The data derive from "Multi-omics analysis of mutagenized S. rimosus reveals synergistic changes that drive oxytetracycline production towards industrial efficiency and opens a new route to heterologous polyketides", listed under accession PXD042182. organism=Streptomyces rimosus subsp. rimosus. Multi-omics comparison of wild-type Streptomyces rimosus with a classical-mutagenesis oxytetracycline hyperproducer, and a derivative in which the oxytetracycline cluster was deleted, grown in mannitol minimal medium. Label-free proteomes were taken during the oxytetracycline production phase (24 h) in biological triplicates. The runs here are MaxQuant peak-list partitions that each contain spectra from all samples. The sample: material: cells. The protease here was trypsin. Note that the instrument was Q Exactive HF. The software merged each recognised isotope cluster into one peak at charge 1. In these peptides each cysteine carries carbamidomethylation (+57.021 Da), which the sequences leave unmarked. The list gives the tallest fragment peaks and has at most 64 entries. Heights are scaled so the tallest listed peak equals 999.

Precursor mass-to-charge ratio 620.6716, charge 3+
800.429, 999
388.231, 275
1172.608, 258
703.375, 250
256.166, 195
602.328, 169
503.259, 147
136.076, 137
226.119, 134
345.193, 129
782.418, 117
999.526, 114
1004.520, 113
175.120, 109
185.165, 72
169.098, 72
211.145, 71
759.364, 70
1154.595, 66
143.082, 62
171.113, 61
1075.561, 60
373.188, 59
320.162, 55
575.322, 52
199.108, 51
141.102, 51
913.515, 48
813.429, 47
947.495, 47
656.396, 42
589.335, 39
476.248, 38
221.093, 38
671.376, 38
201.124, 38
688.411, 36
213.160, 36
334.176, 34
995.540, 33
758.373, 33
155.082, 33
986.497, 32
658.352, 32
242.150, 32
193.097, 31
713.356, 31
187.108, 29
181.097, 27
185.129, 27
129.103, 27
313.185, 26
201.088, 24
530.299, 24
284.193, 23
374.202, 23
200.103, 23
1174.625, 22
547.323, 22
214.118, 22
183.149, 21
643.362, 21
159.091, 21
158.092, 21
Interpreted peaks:
mz,ion
175.120,y1
388.231,y4
503.259,y5
602.328,y6
703.375,y7
800.429,y8
947.495,y9
1004.520,y10
1075.561,y11
1172.608,y12
143.082,b2
256.166,b3
575.322,b6
688.411,b7
913.515,b10
158.092,y1-NH3
782.418,y8-H2O
1154.595,y12-H2O
547.323,a6
141.102,PA-CO internal
169.098,PA internal
171.113,PT-CO internal
181.097,PT-H2O internal
183.149,LP-CO internal
185.129,AL internal
185.165,LV-CO internal
193.097,GY-CO internal
199.108,PT internal
201.124,TV internal
211.145,LP internal
213.160,LV internal
214.118,GGV internal
221.093,GY internal
226.119,PAG internal
320.162,VGY internal
334.176,GYL internal
373.188,PAGF internal
136.076,Y immonium
Candidates:
- AALVGYLPAGFPTVDGGVR | 99%
Mods: none | Molecular formula: C86H134N22O24 | Calculated monoisotopic mass: 1858.9941 Da | Precursor mass error: -0.6 ppm | Bond coverage: 13 of 18 | Protein match: Tryptophan synthase alpha chain (trpA, A0ABY3Z9Y0) | Organism: Streptomyces rimosus | Residues the ladder does not order: V4-Y6, G16-V18